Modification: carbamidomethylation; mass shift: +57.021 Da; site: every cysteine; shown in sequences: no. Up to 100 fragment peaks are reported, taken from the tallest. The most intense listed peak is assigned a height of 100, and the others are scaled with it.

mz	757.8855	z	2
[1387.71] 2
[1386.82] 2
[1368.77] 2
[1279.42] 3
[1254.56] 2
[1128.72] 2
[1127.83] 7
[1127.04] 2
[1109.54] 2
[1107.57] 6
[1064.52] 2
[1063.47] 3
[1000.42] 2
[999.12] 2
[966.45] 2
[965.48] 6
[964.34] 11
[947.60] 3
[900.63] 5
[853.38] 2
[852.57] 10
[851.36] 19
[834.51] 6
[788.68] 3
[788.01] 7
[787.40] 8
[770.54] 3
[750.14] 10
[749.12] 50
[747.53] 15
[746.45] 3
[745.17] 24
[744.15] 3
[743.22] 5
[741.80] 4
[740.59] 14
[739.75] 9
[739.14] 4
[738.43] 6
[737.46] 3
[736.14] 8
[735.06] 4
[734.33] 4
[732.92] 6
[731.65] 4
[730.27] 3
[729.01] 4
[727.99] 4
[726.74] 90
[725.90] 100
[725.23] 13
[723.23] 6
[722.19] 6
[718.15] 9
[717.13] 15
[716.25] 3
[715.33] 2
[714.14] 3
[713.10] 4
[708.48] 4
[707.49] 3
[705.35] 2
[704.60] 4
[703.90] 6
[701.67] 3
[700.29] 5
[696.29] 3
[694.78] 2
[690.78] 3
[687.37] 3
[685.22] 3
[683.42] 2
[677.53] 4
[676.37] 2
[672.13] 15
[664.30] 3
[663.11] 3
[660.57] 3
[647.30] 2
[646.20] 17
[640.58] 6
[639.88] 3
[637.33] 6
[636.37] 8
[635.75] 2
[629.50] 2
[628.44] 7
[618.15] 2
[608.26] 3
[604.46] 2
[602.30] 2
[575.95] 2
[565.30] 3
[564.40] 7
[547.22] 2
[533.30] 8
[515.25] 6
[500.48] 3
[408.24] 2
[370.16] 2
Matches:
  ATAGSYISSLRM(+15.99)NK - 0.99
Modified residues: oxidation on M12 | Precursor mass error: +0.4 ppm | Explained intensity: 23% | Cleavages seen: 6 of 13 | Source protein: Proteasome subunit beta type-8 (Psmb8, P28063) | Protein positions: 92-105 | Species: Mus musculus | Measured neutral mass: 1513.756 Da | Order not fixed by the main ion series: A1-T2, A3-Y6, L10-R11, M12-N13
Marked peaks: 749.12 -> precursor-H2O 2+, 851.36 -> y7, 646.20 -> b7-H2O, 747.53 -> y6-NH3, 672.13 -> y12 2+, 964.34 -> y8, 533.30 -> b6-H2O, 1107.57 -> b11, 965.48 -> y8 M+1, 677.53 -> y5, 664.30 -> b7, 746.45 -> y6-H2O, 1368.77 -> b13, 1109.54 -> y9-H2O, 647.30 -> b7-H2O M+1, 408.24 -> y3, 370.16 -> b5-H2O

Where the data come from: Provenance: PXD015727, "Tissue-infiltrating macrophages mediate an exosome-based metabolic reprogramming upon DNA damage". The biological source of the sample is Mus musculus. Experimental condition: run type: fraction series; material: bone marrow-derived macrophage conditioned medium; medium: serum-free medium; time: 24 hours culture; extract: SDS-PAGE gel slices, in-gel trypsin digest. The digesting enzyme was trypsin. Note that the instrument was LTQ Orbitrap. Fragments were measured at unit resolution, so match them within 0.5 m/z.